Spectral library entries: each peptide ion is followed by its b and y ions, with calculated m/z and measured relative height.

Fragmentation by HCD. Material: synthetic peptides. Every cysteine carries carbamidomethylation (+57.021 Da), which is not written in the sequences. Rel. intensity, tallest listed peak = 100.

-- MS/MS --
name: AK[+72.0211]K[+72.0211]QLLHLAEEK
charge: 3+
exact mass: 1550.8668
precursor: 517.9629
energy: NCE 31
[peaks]
147.1128 [100] "y1"; 203.1026 [1] "y3 2+"; 272.1605 [43] "b2"; 276.1554 [29] "y2"; 363.6927 [10] "y6 2+"; 405.1980 [13] "y3"; 420.2347 [1] "y7 2+"; 472.2766 [13] "b3"; 476.2351 [13] "y4"; 476.7767 [2] "y8 2+"
482.2847 [10] "b7 2+"; 538.8268 [1] "b8 2+"; 540.8060 [1] "y9 2+"; 574.3453 [2] "b9 2+"; 589.3192 [22] "y5"; 600.3351 [3] "b4"; 640.8641 [72] "y10 2+"; 703.3879 [1] "b11 2+"; 726.3781 [12] "y6"; 740.9221 [8] "y11 2+"
826.5033 [2] "b6"; 839.4622 [6] "y7"; 952.5462 [6] "y8"; 1080.6047 [1] "y9"; 1276.7260 [2] "b10"

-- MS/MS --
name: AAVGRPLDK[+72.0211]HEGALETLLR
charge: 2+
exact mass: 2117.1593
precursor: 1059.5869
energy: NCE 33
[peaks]
175.1190 [35] "y1"; 242.1499 [4] "b3"; 288.2030 [2] "y2"; 299.1714 [3] "b4"; 401.2871 [3] "y3"; 455.2725 [31] "b5"; 502.3347 [22] "y4"; 559.3093 [4] "b10 2+"; 623.8306 [4] "b11 2+"; 631.3774 [4] "y5"
652.3413 [6] "b12 2+"; 665.4093 [4] "b7"; 687.8599 [12] "b13 2+"; 727.3859 [2] "y12 2+"; 744.4019 [6] "b14 2+"; 780.4363 [100] "b8"; 808.9232 [11] "b15 2+"; 832.4543 [11] "y14 2+"; 859.4470 [10] "b16 2+"; 872.5200 [30] "y8"
915.9891 [5] "b17 2+"; 972.5311 [4] "b18 2+"; 980.5524 [6] "b9"; 1001.5626 [11] "y9"; 1117.6113 [5] "b10"; 1138.6215 [12] "y10"; 1246.6538 [16] "b11"; 1303.6753 [3] "b12"; 1338.7375 [79] "y11"; 1374.7124 [3] "b13"
1453.7645 [8] "y12"; 1487.7965 [4] "b14"; 1616.8391 [8] "b15"; 1663.9014 [30] "y14"; 1944.0549 [5] "b18"

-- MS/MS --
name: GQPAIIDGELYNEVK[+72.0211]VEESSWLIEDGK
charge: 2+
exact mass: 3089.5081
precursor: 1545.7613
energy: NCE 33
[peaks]
186.0873 [40] "b2"; 204.1343 [52] "y2"; 354.1772 [70] "b4"; 448.2038 [65] "y4"; 467.2613 [100] "b5"; 674.3719 [64] "y6"

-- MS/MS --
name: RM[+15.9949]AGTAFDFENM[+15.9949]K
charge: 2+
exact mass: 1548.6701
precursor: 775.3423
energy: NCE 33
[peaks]
147.1128 [78] "y1"; 294.1482 [39] "y2"; 304.1438 [6] "b2"; 376.1814 [7] "b7 2+"; 408.1911 [43] "y3"; 433.6949 [11] "b8 2+"; 533.2501 [14] "b5"; 537.2337 [9] "y4"; 604.2872 [27] "b6"; 684.3021 [22] "y5"
751.3556 [21] "b7"; 866.3825 [100] "b8"; 1013.4509 [34] "b9"; 1017.4346 [50] "y8"; 1142.4935 [51] "b10"; 1175.5038 [13] "y10"; 1256.5365 [39] "b11"

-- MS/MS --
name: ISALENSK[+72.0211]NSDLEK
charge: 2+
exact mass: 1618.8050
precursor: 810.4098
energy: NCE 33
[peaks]
147.1128 [88] "y1"; 201.1234 [52] "b2"; 272.1605 [89] "b3"; 591.2985 [21] "y5"; 705.3414 [50] "y6"; 715.3621 [45] "b7"; 905.4575 [32] "y7"; 992.4895 [59] "y8"; 1106.5323 [100] "y9"; 1235.5750 [86] "y10"
1348.6591 [23] "y11"

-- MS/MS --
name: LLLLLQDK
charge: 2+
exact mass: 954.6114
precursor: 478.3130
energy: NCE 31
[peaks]
147.1128 [9] "y1"; 227.1754 [100] "b2"; 262.1397 [13] "y2"; 308.6869 [2] "y5 2+"; 340.2595 [21] "b3"; 365.2289 [6] "y6 2+"; 390.1983 [15] "y3"; 453.3435 [3] "b4"; 503.2824 [38] "y4"; 566.4276 [1] "b5"
616.3665 [44] "y5"; 729.4505 [96] "y6"; 842.5346 [20] "y7"

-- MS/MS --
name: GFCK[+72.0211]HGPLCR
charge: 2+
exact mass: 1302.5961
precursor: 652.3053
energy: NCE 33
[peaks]
175.1190 [100] "y1"; 205.0972 [23] "b2"; 602.3079 [90] "y5"; 759.3243 [36] "b6"

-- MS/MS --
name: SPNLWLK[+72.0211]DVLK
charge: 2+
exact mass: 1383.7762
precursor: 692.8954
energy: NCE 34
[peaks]
147.1128 [32] "y1"; 185.0921 [33] "b2"; 260.1969 [22] "y2"; 299.1350 [34] "b3"; 359.2653 [12] "y3"; 412.2191 [26] "b4"; 474.2922 [24] "y4"; 487.2895 [2] "y7 2+"; 598.2984 [11] "b5"; 649.3793 [6] "y10 2+"
674.4083 [47] "y5"; 711.3824 [6] "b6"; 787.4924 [64] "y6"; 911.4985 [2] "b7"; 973.5717 [100] "y7"; 1026.5255 [4] "b8"; 1086.6558 [26] "y8"; 1200.6987 [26] "y9"

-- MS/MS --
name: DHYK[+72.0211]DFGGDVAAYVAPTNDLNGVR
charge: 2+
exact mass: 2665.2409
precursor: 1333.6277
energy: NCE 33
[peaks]
175.1190 [100] "y1"; 253.0931 [70] "b2"; 416.1565 [52] "b3"; 985.5061 [60] "y9"; 1056.5432 [70] "y10"

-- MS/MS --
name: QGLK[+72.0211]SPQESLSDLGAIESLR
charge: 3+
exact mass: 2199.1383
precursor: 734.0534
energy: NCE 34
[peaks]
175.1190 [100] "y1"; 186.0873 [12] "b2"; 288.2030 [12] "y2"; 299.1714 [11] "b3"; 499.2875 [14] "b4"; 504.2776 [21] "y4"; 617.3617 [28] "y5"; 688.3988 [20] "y6"; 728.3699 [14] "b13 2+"; 745.4203 [80] "y7"
858.5043 [25] "y8"; 940.4734 [14] "b8"; 973.5313 [18] "y9"; 1060.5634 [52] "y10"

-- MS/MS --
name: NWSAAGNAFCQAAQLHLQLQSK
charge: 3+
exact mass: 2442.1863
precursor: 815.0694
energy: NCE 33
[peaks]
147.1128 [28] "y1"; 181.6053 [29] "y3 2+"; 234.1448 [28] "y2"; 301.1295 [100] "b2"; 362.2034 [24] "y3"; 388.1616 [24] "b3"; 427.2481 [6] "y7 2+"; 475.2875 [37] "y4"; 603.3461 [34] "y5"; 682.8859 [9] "y12 2+"
716.4301 [40] "y6"; 762.9012 [24] "y13 2+"; 836.4354 [31] "y14 2+"; 853.4890 [66] "y7"; 871.9540 [29] "y15 2+"; 928.9754 [8] "y16 2+"; 957.4861 [27] "y17 2+"; 966.5731 [44] "y8"; 993.0047 [30] "y18 2+"; 1028.5233 [27] "y19 2+"
1072.0393 [35] "y20 2+"; 1165.6688 [36] "y10"; 1236.7059 [54] "y11"; 1364.7645 [23] "y12"; 1524.7952 [57] "y13"; 1671.8635 [21] "y14"